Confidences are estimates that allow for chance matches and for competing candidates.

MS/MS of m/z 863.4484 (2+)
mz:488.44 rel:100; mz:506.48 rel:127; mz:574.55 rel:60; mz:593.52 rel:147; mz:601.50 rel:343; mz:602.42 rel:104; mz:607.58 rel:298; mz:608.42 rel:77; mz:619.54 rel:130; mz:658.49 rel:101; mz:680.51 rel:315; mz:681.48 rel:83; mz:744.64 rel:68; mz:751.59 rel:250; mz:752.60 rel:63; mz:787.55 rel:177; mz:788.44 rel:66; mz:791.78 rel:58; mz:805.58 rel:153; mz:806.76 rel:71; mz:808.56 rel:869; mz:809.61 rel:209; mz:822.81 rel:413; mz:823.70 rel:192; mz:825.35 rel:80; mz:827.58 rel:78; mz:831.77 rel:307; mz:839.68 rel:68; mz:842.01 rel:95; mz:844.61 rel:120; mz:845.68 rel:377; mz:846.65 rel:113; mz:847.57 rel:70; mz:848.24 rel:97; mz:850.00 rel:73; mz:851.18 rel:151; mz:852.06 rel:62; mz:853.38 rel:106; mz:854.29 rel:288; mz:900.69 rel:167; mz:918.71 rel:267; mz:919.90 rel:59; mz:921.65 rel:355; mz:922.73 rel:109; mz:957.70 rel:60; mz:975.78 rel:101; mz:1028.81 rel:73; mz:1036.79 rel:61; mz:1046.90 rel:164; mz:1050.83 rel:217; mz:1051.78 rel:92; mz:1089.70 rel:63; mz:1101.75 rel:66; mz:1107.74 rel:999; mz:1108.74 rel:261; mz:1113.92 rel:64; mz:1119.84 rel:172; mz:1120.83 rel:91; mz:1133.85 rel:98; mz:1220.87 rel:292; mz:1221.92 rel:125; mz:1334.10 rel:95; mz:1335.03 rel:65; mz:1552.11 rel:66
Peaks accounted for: 593.52: y(5), 680.51: y(6) +S, 751.59: y(7) +A, 808.56: y(8) +G, 921.65: y(9) +I, 1050.83: y(10) +E, 1107.74: y(11) +G, 1220.87: y(12) +L, 619.54: b(6), 805.58: b(8) +GE, 918.71: b(9) +I, 975.78: b(10) +G, 1133.85: b(12) +AS, 1552.11: b(16), 1089.70: y(11)-18, 601.50: b(6)-18, 658.49: b(7)-18, 787.55: b(8)-18, 900.69: b(9)-18, 957.70: b(10)-18, 1028.81: b(11)-18, 488.44: b(5)-18 or y(4)-18, 506.48: y(4) or b(5), 602.42: b(6)-18 iso1, 681.48: y(6) iso1, 752.60: y(7) iso1, 788.44: b(8)-18 iso1, 806.76: b(8) iso1, 809.61: y(8) iso1, 919.90: b(9) iso1, 922.73: y(9) iso1, 1051.78: y(10) iso1, 1108.74: y(11) iso1, 1221.92: y(12) iso1
Leading candidate: TYGALLGEIGASSM[Oxidation]LAR
ID confidence: 99%
PTMs: oxidation on M14
Molecular formula: C74H124N20O25S
Calculated monoisotopic mass: 1724.8767 Da
Precursor error: +3.2 ppm
Share of listed intensity explained: 62%
Protein match: H(+)-transporting two-sector ATPase (atp8, F2YIA4)
Protein's organism: Selaginella moellendorffii
Residues whose order the peaks leave open: T1-L5, S13-A16

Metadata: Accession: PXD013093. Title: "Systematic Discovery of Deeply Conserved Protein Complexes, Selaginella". In terms of species, the sample is from Selaginella moellendorffii. The sample: run type: fraction series; material: green tissue; extract: native protein extract, size exclusion chromatography; fraction: SEC fraction 03. Cleaved with trypsin. Instrument = Orbitrap Fusion Lumos. Fragment tolerance: 0.5 m/z.